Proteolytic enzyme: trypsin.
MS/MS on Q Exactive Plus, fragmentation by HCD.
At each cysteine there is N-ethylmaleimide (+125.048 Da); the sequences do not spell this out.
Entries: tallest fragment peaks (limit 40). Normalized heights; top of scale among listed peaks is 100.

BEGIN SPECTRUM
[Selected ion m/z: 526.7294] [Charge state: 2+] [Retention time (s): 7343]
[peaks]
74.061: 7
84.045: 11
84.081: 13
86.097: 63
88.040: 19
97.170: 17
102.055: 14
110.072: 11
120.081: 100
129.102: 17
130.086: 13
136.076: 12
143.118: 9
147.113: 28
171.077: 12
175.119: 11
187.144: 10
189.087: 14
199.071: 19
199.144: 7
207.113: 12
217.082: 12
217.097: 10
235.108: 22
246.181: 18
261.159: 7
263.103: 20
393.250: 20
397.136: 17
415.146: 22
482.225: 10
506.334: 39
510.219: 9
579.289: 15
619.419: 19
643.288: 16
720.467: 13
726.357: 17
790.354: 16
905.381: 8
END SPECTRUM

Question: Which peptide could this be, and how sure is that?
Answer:
#1 FDFSM[+15.9949]YAR (secure)

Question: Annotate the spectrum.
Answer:
| m/z | ion |
|---|---|
| 88.04 | immonium D |
| 120.08 | immonium F |
| 136.08 | immonium Y |
| 175.12 | y1 |
| 235.11 | a2 |
| 263.10 | b2 |
| 579.29 | y5-CH4SO |
| 643.29 | y5 |
| 726.36 | y6-CH4SO |
| 790.35 | y6 |
| 905.38 | y7 |
Likely co-fragmented peptide: ESDTILFVK (2+, m/z 526.29): y1 147.11, b2 217.08, y2 246.18, y3 393.25, y4 506.33, y5 619.42, y6 720.47